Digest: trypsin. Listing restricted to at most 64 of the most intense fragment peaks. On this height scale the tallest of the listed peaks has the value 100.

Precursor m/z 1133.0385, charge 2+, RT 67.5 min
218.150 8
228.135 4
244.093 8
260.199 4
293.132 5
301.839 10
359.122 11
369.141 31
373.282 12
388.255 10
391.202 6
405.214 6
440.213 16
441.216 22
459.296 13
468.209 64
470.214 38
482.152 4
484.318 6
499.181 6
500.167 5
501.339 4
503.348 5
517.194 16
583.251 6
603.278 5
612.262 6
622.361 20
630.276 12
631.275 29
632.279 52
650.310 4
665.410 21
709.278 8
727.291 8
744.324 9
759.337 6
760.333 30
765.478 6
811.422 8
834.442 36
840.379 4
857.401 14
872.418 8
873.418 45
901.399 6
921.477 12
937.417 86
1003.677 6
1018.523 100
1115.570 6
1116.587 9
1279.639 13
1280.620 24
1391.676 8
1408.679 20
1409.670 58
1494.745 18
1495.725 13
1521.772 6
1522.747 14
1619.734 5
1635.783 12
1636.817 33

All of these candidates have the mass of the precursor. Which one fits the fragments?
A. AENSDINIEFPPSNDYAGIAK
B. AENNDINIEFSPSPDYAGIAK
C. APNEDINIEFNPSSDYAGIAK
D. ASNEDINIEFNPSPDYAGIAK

Answer: D
The b and y ion matches total 12 for A, 8 for B, 4 for C and 15 for D.

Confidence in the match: confident
Matched peaks: {"y2": 218.150, "internal NED": 359.122, "y4": 388.255, "internal YAGI": 405.214, "y5": 459.296, "b5-H2O": 499.181, "b5-NH3": 500.167, "b5": 517.194, "b6-H2O": 612.262, "y6": 622.361, "b6": 630.276, "internal PSPDYA": 631.275, "b7-NH3": 727.291, "b7": 744.324, "y8": 834.442, "b8-NH3": 840.379, "b8": 857.401, "y9": 921.477, "y10": 1018.523, "y12": 1279.639, "y13-NH3": 1391.676, "y13": 1408.679, "y14": 1521.772, "y15": 1635.783}